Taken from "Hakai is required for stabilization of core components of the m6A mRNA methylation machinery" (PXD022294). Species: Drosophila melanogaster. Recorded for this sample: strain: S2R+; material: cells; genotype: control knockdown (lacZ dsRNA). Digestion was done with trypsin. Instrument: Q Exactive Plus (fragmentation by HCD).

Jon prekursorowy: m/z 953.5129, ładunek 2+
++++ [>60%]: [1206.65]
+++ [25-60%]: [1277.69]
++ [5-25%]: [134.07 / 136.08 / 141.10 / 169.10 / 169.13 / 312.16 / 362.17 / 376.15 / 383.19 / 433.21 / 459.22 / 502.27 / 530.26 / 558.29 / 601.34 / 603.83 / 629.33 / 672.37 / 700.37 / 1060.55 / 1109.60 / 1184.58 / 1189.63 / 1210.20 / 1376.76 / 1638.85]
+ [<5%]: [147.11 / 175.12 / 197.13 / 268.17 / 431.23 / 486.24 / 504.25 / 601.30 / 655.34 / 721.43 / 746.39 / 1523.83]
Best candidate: APVDFVAPPYQFLTNVK
Confidence: 99%
Alternative assignments: nothing close
PTMs: none
Elemental formula: C92H136N20O24
Monoisotopic mass: 1905.0036 Da
Error: +4.0 ppm
Share of listed intensity explained: 88%
Backbone bonds with an ion: 9 of 16
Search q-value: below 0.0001
Organism: Drosophila melanogaster
Fragment assignments: 147.11 -> y1, 721.43 -> y6, 1109.60 -> y9, 1206.65 -> y10, 603.83 -> y10^2, 1277.69 -> y11, 1376.76 -> y12, 1523.83 -> y13, 1638.85 -> y14, 169.10 -> b2, 268.17 -> b3, 383.19 -> b4, 530.26 -> b5, 629.33 -> b6, 700.37 -> b7, 1189.63 -> y10-NH3, 141.10 -> a2, 502.27 -> a5, 601.34 -> a6, 672.37 -> a7, 169.13 -> internal PV-CO, 197.13 -> internal PV, 312.16 -> internal PVD, 362.17 -> internal VDF, 433.21 -> internal DFVA, 459.22 -> internal PVDF, 486.24 -> internal PPYQ, 558.29 -> internal PVDFV, 746.39 -> internal PPYQFL, 136.08 -> immonium Y